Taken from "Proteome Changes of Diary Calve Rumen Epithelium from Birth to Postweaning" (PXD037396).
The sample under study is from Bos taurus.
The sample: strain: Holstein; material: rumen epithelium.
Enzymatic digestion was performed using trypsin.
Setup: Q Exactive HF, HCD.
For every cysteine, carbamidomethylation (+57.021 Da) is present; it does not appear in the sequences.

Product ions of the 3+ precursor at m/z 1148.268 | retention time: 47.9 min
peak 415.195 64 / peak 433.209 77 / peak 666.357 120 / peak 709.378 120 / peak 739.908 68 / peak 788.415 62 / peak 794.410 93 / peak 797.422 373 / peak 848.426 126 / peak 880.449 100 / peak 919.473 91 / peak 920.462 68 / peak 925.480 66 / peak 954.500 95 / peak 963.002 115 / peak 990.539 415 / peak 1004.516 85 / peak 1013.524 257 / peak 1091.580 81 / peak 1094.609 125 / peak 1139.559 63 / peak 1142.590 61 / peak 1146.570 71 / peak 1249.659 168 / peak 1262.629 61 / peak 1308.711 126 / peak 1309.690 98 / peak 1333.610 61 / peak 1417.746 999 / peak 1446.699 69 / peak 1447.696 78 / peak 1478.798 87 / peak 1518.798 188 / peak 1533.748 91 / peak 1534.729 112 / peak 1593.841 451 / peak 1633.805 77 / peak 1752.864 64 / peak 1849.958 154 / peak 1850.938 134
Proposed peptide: KRPIHLSFDVDGLDPSFTPATGTPVQGGLTYR, probability 90%
Calculated mass: 3441.7681 Da
Explained intensity: 78%
Protein: Arginase-1 (ARG1, Q2KJ64)
Position in protein: 224-255
Precursor neutral mass: 3441.782 Da
Order taken from the database: K1-D9, V10-D11, G12-L13, S16-F17, P19-A20, T21-G22, P24-V25, G27-R32
Peak identities: y14 (1417.75) | b14 (1593.84) | y9 (990.54) | b14^2 (797.42) | b18^2 (1013.52) | y15 (1518.80) | y12 (1249.66) | y18 (1849.96) | b11 (1308.71) | b9 (1094.61) | y14^2 (709.38) | y6 (666.36) | b17^2 (963.00) | b16-18^2 (880.45) | b17-17^2 (954.50) | y7 (794.41) | b13 (1478.80) | b18-18^2 (1004.52) | y10 (1091.58) | int. PSFT (433.21) | b13^2 (739.91) | y18^2 (925.48) | y17 (1752.86) | b14-18^2 (788.42) | prec-17^3 (1142.59)